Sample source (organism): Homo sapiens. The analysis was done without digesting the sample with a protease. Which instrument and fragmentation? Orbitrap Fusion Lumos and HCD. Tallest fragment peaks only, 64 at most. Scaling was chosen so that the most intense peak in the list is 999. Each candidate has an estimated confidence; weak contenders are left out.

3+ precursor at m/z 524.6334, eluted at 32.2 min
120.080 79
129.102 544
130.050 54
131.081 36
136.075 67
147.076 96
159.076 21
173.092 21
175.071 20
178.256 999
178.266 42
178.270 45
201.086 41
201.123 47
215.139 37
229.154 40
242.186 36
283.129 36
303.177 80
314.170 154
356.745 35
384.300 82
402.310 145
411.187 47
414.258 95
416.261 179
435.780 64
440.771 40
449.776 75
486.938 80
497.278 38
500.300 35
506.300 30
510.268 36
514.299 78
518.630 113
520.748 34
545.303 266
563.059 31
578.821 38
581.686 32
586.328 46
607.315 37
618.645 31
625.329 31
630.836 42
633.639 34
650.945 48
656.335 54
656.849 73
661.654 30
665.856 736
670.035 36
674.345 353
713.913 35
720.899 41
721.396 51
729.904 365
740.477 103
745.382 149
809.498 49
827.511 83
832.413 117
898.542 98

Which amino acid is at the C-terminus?
Q, glutamine.

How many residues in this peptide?
14 residues long.

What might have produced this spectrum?
1. LKARISASAEELRQ - 0.99

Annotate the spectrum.
y1-NH3 130.050
SA-CO internal 131.081
y1 147.076
SA internal 159.076
AE-CO internal 173.092
AE internal 201.086
IS internal 201.123
b2 242.186
y2 303.177
b8²⁺ 414.258
y3 416.261
b9-H2O²⁺ 440.771
b9²⁺ 449.776
y13³⁺ 486.938
b10²⁺ 514.299
p-H2O³⁺ 518.630
y4 545.303
b11²⁺ 578.821
y5-H2O 656.335
y12-H2O²⁺ 656.849
y12²⁺ 665.856
y5 674.345
y13-H2O²⁺ 720.899
y13-NH3²⁺ 721.396
y13²⁺ 729.904
b7 740.477
y6 745.382
b8-H2O 809.498
b8 827.511
y7 832.413
b9 898.542